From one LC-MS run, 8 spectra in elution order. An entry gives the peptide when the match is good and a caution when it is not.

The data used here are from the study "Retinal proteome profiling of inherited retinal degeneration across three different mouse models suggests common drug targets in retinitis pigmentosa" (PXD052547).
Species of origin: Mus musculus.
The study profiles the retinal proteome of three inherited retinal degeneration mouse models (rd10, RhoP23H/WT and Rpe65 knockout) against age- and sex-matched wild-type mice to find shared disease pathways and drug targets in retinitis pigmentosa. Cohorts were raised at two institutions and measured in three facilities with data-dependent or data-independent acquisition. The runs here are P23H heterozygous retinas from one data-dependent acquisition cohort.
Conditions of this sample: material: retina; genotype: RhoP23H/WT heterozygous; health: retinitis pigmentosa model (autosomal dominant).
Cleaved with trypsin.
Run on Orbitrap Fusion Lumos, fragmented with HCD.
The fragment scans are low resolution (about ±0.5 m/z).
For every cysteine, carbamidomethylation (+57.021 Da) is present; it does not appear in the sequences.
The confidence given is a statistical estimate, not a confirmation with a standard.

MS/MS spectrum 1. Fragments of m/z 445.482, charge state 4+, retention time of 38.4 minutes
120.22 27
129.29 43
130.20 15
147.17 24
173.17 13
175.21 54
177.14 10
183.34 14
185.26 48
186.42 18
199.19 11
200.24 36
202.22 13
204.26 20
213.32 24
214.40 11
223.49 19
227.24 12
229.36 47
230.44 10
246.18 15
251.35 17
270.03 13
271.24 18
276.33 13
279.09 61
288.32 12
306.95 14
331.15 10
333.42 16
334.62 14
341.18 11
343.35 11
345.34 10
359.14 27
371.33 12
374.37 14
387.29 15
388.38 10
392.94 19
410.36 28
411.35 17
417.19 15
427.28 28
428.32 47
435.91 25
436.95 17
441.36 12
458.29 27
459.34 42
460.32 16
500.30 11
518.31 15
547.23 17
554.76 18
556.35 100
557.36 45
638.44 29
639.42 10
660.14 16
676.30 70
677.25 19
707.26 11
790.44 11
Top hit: EGRRASHALFPEHSGK
Probability: 20%
Alternatives: KLEGELTEEVEM(ox)AKR with an M+1 precursor 15%; none of these 65%
Matched peaks (first sequence):
120.22 27 imm F
129.29 43 y1-H2O
130.20 15 unknown
147.17 24 y1
173.17 13 unknown
175.21 54 unknown
177.14 10 unknown
183.34 14 unknown
185.26 48 unknown
186.42 18 unknown
199.19 11 unknown
200.24 36 unknown
202.22 13 unknown
204.26 20 y2
213.32 24 unknown
214.40 11 unknown
223.49 19 unknown
227.24 12 unknown
229.36 47 unknown
230.44 10 unknown
246.18 15 unknown
251.35 17 unknown
270.03 13 unknown
271.24 18 unknown
276.33 13 unknown
279.09 61 unknown
288.32 12 unknown
306.95 14 unknown
331.15 10 unknown
333.42 16 unknown
334.62 14 unknown
341.18 11 unknown
343.35 11 b3
345.34 10 unknown
359.14 27 unknown
371.33 12 unknown
374.37 14 unknown
387.29 15 unknown
388.38 10 unknown
392.94 19 unknown
410.36 28 unknown
411.35 17 unknown
417.19 15 unknown
427.28 28 unknown
428.32 47 y4
435.91 25 unknown
436.95 17 unknown
441.36 12 parent-H2O⁴⁺
458.29 27 unknown
459.34 42 unknown
460.32 16 unknown
500.30 11 unknown
518.31 15 unknown
547.23 17 unknown
554.76 18 unknown
556.35 100 unknown
557.36 45 unknown
638.44 29 unknown
639.42 10 unknown
660.14 16 unknown
676.30 70 b12²⁺
677.25 19 unknown
707.26 11 unknown
790.44 11 unknown

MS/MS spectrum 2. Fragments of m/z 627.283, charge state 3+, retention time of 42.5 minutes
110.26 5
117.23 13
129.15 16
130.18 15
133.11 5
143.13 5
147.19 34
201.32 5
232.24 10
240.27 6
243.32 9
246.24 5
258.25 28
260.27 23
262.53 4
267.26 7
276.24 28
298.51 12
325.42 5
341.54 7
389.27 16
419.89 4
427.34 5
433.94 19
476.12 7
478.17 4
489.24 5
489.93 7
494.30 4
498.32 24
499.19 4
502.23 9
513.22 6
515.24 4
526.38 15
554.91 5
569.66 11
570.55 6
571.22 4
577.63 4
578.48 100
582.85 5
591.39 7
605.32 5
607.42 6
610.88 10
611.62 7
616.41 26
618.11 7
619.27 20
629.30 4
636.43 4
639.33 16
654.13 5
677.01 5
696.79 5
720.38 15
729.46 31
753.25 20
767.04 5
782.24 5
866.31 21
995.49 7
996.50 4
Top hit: CDMCDKGFHRPSELK
Probability: 80%
Alternatives: none of these 20%
Matched peaks:
110.26 5 imm H
117.23 13 unknown
129.15 16 y1-H2O
130.18 15 unknown
133.11 5 a1
143.13 5 unknown
147.19 34 y1
201.32 5 unknown
232.24 10 unknown
240.27 6 unknown
243.32 9 y2-NH3
246.24 5 unknown
258.25 28 unknown
260.27 23 y2
262.53 4 unknown
267.26 7 unknown
276.24 28 b2
298.51 12 unknown
325.42 5 unknown
341.54 7 unknown
389.27 16 y3
419.89 4 unknown
427.34 5 unknown
433.94 19 y7²⁺
476.12 7 unknown
478.17 4 unknown
489.24 5 unknown
489.93 7 unknown
494.30 4 unknown
498.32 24 y8-H2O²⁺ or b12³⁺
499.19 4 unknown
502.23 9 unknown
513.22 6 unknown
515.24 4 unknown
526.38 15 unknown
554.91 5 unknown
569.66 11 unknown
570.55 6 unknown
571.22 4 unknown
577.63 4 unknown
578.48 100 b14³⁺
582.85 5 unknown
591.39 7 unknown
605.32 5 unknown
607.42 6 unknown
610.88 10 unknown
611.62 7 unknown
616.41 26 unknown
618.11 7 unknown
619.27 20 unknown
629.30 4 unknown
636.43 4 unknown
639.33 16 unknown
654.13 5 unknown
677.01 5 unknown
696.79 5 unknown
720.38 15 unknown
729.46 31 y6
753.25 20 unknown
767.04 5 unknown
782.24 5 unknown
866.31 21 unknown
995.49 7 unknown
996.50 4 unknown

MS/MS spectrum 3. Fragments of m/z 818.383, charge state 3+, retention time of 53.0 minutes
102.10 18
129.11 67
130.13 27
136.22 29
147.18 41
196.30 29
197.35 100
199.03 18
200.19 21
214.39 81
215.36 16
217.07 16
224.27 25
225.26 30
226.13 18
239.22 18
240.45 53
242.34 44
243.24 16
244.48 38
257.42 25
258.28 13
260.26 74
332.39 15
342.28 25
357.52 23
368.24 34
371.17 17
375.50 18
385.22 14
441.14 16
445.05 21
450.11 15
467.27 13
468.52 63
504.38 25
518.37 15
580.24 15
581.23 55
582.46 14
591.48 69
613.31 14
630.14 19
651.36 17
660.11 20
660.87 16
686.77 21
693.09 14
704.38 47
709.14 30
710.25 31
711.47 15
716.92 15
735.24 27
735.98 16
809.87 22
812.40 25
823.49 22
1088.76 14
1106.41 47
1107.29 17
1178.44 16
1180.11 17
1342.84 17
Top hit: QLENLEQQKYDDEDISEDIK with an M+1 precursor
Probability: 80%
Alternatives: QLENLEQQ(deam)KYDDEDISEDIK 5%; none of these 15%
Matched peaks (first sequence):
102.10 18 unknown
129.11 67 y1-H2O
130.13 27 unknown
136.22 29 imm Y
147.18 41 y1
196.30 29 unknown
197.35 100 unknown
199.03 18 unknown
200.19 21 unknown
214.39 81 a2
215.36 16 unknown
217.07 16 unknown
224.27 25 b2-H2O
225.26 30 b2-NH3
226.13 18 unknown
239.22 18 unknown
240.45 53 unknown
242.34 44 b2 or y2-H2O
243.24 16 unknown
244.48 38 unknown
257.42 25 unknown
258.28 13 unknown
260.26 74 y2
332.39 15 unknown
342.28 25 unknown
357.52 23 unknown
368.24 34 unknown
371.17 17 b3
375.50 18 y3
385.22 14 unknown
441.14 16 unknown
445.05 21 unknown
450.11 15 unknown
467.27 13 b4-H2O
468.52 63 unknown
504.38 25 y4
518.37 15 unknown
580.24 15 unknown
581.23 55 unknown
582.46 14 unknown
591.48 69 y5
613.31 14 unknown
630.14 19 unknown
651.36 17 unknown
660.11 20 unknown
660.87 16 unknown
686.77 21 unknown
693.09 14 unknown
704.38 47 y6
709.14 30 unknown
710.25 31 unknown
711.47 15 unknown
716.92 15 unknown
735.24 27 y12²⁺
735.98 16 unknown
809.87 22 unknown
812.40 25 parent-H2O³⁺
823.49 22 unknown
1088.76 14 unknown
1106.41 47 y18²⁺
1107.29 17 unknown
1178.44 16 y10
1180.11 17 unknown
1342.84 17 unknown

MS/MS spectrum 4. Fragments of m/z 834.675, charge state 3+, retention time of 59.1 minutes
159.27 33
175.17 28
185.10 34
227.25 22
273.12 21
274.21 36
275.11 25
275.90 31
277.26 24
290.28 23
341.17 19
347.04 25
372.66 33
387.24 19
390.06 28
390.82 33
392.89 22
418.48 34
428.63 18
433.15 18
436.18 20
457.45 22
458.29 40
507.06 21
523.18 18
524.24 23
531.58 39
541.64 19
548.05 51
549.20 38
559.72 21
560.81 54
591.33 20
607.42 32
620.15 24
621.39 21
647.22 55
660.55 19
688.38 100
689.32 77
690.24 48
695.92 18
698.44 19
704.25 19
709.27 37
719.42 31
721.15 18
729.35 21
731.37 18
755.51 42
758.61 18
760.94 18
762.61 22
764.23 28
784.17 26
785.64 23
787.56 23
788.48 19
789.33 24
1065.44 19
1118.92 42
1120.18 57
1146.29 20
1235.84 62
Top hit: NPCGEEDLEGWSDVEHGGDGWR with an M+1 precursor
Probability: 70%
Alternatives: none of these 30%
Matched peaks:
159.27 33 imm W
175.17 28 y1
185.10 34 unknown
227.25 22 unknown
273.12 21 unknown
274.21 36 unknown
275.11 25 unknown
275.90 31 unknown
277.26 24 unknown
290.28 23 unknown
341.17 19 unknown
347.04 25 unknown
372.66 33 unknown
387.24 19 unknown
390.06 28 unknown
390.82 33 unknown
392.89 22 y7²⁺
418.48 34 y3
428.63 18 unknown
433.15 18 unknown
436.18 20 unknown
457.45 22 y8²⁺
458.29 40 unknown
507.06 21 y9²⁺
523.18 18 unknown
524.24 23 unknown
531.58 39 unknown
541.64 19 unknown
548.05 51 unknown
549.20 38 unknown
559.72 21 unknown
560.81 54 unknown
591.33 20 unknown
607.42 32 unknown
620.15 24 unknown
621.39 21 unknown
647.22 55 y6
660.55 19 unknown
688.38 100 unknown
689.32 77 unknown
690.24 48 unknown
695.92 18 unknown
698.44 19 unknown
704.25 19 unknown
709.27 37 unknown
719.42 31 unknown
721.15 18 unknown
729.35 21 y13²⁺
731.37 18 unknown
755.51 42 unknown
758.61 18 unknown
760.94 18 unknown
762.61 22 unknown
764.23 28 y20³⁺
784.17 26 y7 or b7-H2O
785.64 23 unknown
787.56 23 unknown
788.48 19 unknown
789.33 24 unknown
1065.44 19 y19²⁺
1118.92 42 unknown
1120.18 57 unknown
1146.29 20 unknown
1235.84 62 unknown

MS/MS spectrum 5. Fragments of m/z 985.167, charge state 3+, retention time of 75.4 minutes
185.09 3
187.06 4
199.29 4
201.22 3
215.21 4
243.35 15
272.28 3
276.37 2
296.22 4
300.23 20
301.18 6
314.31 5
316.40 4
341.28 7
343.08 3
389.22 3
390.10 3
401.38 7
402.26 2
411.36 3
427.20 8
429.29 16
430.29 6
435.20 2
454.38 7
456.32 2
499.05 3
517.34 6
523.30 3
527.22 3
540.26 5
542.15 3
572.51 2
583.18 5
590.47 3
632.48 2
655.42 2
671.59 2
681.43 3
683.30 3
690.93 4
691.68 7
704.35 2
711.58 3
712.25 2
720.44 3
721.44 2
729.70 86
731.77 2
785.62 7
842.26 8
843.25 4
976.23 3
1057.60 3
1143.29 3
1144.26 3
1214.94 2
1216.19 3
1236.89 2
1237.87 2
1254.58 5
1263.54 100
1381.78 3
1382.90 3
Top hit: ADLEPESFRPN(deam)LSDPSELLLPDQIEK
Probability: 50%
Alternatives: ADLEPESFRPNLSDPSELLLPDQIEK with an M+1 precursor 35%; none of these 15%
Matched peaks (first sequence):
185.09 3 unknown
187.06 4 b2
199.29 4 unknown
201.22 3 unknown
215.21 4 unknown
243.35 15 unknown
272.28 3 a3
276.37 2 y2
296.22 4 unknown
300.23 20 b3
301.18 6 unknown
314.31 5 unknown
316.40 4 unknown
341.28 7 unknown
343.08 3 unknown
389.22 3 y3
390.10 3 unknown
401.38 7 unknown
402.26 2 unknown
411.36 3 unknown
427.20 8 unknown
429.29 16 b4
430.29 6 b4+i
435.20 2 unknown
454.38 7 unknown
456.32 2 unknown
499.05 3 unknown
517.34 6 y4
523.30 3 unknown
527.22 3 unknown
540.26 5 unknown
542.15 3 unknown
572.51 2 unknown
583.18 5 unknown
590.47 3 unknown
632.48 2 y5
655.42 2 b6
671.59 2 unknown
681.43 3 unknown
683.30 3 unknown
690.93 4 unknown
691.68 7 unknown
704.35 2 unknown
711.58 3 unknown
712.25 2 unknown
720.44 3 unknown
721.44 2 unknown
729.70 86 b13²⁺ or y6
731.77 2 unknown
785.62 7 unknown
842.26 8 unknown
843.25 4 unknown
976.23 3 unknown
1057.60 3 unknown
1143.29 3 unknown
1144.26 3 unknown
1214.94 2 y21²⁺
1216.19 3 unknown
1236.89 2 unknown
1237.87 2 unknown
1254.58 5 unknown
1263.54 100 y22²⁺
1381.78 3 y12
1382.90 3 unknown

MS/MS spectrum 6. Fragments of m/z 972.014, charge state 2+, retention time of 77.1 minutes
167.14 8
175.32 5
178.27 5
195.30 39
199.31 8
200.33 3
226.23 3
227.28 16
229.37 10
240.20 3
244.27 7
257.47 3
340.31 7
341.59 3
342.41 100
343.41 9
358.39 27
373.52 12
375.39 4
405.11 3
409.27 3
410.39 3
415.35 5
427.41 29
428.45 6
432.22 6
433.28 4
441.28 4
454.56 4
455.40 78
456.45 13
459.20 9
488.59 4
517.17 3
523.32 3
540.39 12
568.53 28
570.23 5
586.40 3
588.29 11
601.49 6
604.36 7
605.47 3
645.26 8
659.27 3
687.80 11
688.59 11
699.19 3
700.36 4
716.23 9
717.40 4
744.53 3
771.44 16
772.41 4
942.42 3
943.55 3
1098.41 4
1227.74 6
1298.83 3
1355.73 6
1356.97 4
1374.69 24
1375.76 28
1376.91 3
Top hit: IIDLIPDGYPQISCLPK with an M+1 precursor
Probability: 55%
Alternatives: IIDLIPDGYPQ(deam)ISCLPK 30%; none of these 15%
Matched peaks (first sequence):
167.14 8 unknown
175.32 5 unknown
178.27 5 unknown
195.30 39 unknown
199.31 8 a2
200.33 3 unknown
226.23 3 y2-H2O
227.28 16 b2
229.37 10 unknown
240.20 3 unknown
244.27 7 y2
257.47 3 unknown
340.31 7 y3-NH3
341.59 3 unknown
342.41 100 b3
343.41 9 unknown
358.39 27 unknown
373.52 12 unknown
375.39 4 unknown
405.11 3 unknown
409.27 3 unknown
410.39 3 unknown
415.35 5 unknown
427.41 29 a4
428.45 6 unknown
432.22 6 unknown
433.28 4 unknown
441.28 4 unknown
454.56 4 unknown
455.40 78 b4
456.45 13 b4+i
459.20 9 unknown
488.59 4 unknown
517.17 3 unknown
523.32 3 unknown
540.39 12 a5
568.53 28 b5
570.23 5 unknown
586.40 3 y5-H2O
588.29 11 unknown
601.49 6 unknown
604.36 7 y5
605.47 3 y5+i
645.26 8 unknown
659.27 3 unknown
687.80 11 y12²⁺
688.59 11 unknown
699.19 3 unknown
700.36 4 unknown
716.23 9 unknown
717.40 4 unknown
744.53 3 y13²⁺
771.44 16 unknown
772.41 4 unknown
942.42 3 unknown
943.55 3 unknown
1098.41 4 unknown
1227.74 6 unknown
1298.83 3 unknown
1355.73 6 unknown
1356.97 4 unknown
1374.69 24 y12
1375.76 28 unknown
1376.91 3 unknown

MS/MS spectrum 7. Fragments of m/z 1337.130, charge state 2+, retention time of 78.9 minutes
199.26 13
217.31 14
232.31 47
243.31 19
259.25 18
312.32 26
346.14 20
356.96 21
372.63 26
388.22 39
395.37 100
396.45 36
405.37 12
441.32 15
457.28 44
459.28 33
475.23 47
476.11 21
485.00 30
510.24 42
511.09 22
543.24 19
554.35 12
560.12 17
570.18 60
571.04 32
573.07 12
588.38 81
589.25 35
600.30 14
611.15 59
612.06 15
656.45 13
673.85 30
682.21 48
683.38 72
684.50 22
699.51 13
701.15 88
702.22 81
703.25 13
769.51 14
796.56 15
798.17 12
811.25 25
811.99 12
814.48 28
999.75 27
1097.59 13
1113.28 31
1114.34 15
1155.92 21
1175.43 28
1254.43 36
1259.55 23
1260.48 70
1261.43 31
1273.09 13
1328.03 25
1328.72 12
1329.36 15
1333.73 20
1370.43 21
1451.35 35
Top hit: LSEEEILEN(deam)QDLFLTSEATDYGR
Probability: 50%
Alternatives: LSEEEILENQ(deam)DLFLTSEATDYGR 30%; LSEEEILENQDLFLTSEATDYGR with an M+1 precursor 10%
Matched peaks (first sequence):
199.26 13 unknown
217.31 14 unknown
232.31 47 y2
243.31 19 unknown
259.25 18 unknown
312.32 26 b3-H2O
346.14 20 unknown
356.96 21 unknown
372.63 26 unknown
388.22 39 unknown
395.37 100 y3
396.45 36 y3+i
405.37 12 unknown
441.32 15 b4-H2O
457.28 44 unknown
459.28 33 b4
475.23 47 unknown
476.11 21 unknown
485.00 30 unknown
510.24 42 y4
511.09 22 unknown
543.24 19 unknown
554.35 12 unknown
560.12 17 unknown
570.18 60 b5-H2O
571.04 32 unknown
573.07 12 unknown
588.38 81 b5
589.25 35 b5+i
600.30 14 unknown
611.15 59 y5
612.06 15 y5+i
656.45 13 unknown
673.85 30 unknown
682.21 48 y6
683.38 72 b6-H2O
684.50 22 b6-H2O+i
699.51 13 unknown
701.15 88 b6
702.22 81 unknown
703.25 13 unknown
769.51 14 unknown
796.56 15 b7-H2O
798.17 12 unknown
811.25 25 y7
811.99 12 unknown
814.48 28 b7
999.75 27 unknown
1097.59 13 unknown
1113.28 31 unknown
1114.34 15 unknown
1155.92 21 unknown
1175.43 28 unknown
1254.43 36 unknown
1259.55 23 y11
1260.48 70 unknown
1261.43 31 unknown
1273.09 13 unknown
1328.03 25 parent-H2O²⁺
1328.72 12 unknown
1329.36 15 unknown
1333.73 20 unknown
1370.43 21 unknown
1451.35 35 unknown

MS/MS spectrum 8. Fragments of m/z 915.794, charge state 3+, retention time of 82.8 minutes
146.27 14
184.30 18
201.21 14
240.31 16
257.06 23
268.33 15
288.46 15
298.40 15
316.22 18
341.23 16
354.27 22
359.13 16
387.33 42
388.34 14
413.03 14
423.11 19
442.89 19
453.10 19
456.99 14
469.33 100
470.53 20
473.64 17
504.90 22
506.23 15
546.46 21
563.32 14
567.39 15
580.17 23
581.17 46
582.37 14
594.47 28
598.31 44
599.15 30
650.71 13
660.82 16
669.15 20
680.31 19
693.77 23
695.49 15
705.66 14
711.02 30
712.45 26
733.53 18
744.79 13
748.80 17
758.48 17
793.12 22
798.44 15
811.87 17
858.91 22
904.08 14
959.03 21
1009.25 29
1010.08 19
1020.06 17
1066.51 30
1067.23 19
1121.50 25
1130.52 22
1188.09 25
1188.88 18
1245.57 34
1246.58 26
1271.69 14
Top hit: QQNDELTTLADEAQSLKDEIDVLR with an M+1 precursor
Probability: 20%
Alternatives: QQN(deam)DELTTLADEAQSLKDEIDVLR 5%; none of these 75%
Matched peaks (first sequence):
146.27 14 unknown
184.30 18 unknown
201.21 14 unknown
240.31 16 unknown
257.06 23 b2
268.33 15 unknown
288.46 15 y2
298.40 15 unknown
316.22 18 unknown
341.23 16 unknown
354.27 22 b3-NH3
359.13 16 unknown
387.33 42 y3
388.34 14 y3+i
413.03 14 unknown
423.11 19 unknown
442.89 19 unknown
453.10 19 unknown
456.99 14 unknown
469.33 100 b4-NH3
470.53 20 unknown
473.64 17 unknown
504.90 22 unknown
506.23 15 y13³⁺
546.46 21 unknown
563.32 14 unknown
567.39 15 unknown
580.17 23 unknown
581.17 46 unknown
582.37 14 unknown
594.47 28 y10²⁺
598.31 44 b5-NH3 or y5-NH3
599.15 30 unknown
650.71 13 unknown
660.82 16 unknown
669.15 20 unknown
680.31 19 unknown
693.77 23 unknown
695.49 15 unknown
705.66 14 unknown
711.02 30 unknown
712.45 26 unknown
733.53 18 unknown
744.79 13 unknown
748.80 17 unknown
758.48 17 y13²⁺
793.12 22 unknown
798.44 15 unknown
811.87 17 unknown
858.91 22 unknown
904.08 14 unknown
959.03 21 unknown
1009.25 29 y18²⁺
1010.08 19 unknown
1020.06 17 unknown
1066.51 30 unknown
1067.23 19 unknown
1121.50 25 unknown
1130.52 22 y20²⁺
1188.09 25 unknown
1188.88 18 unknown
1245.57 34 unknown
1246.58 26 unknown
1271.69 14 unknown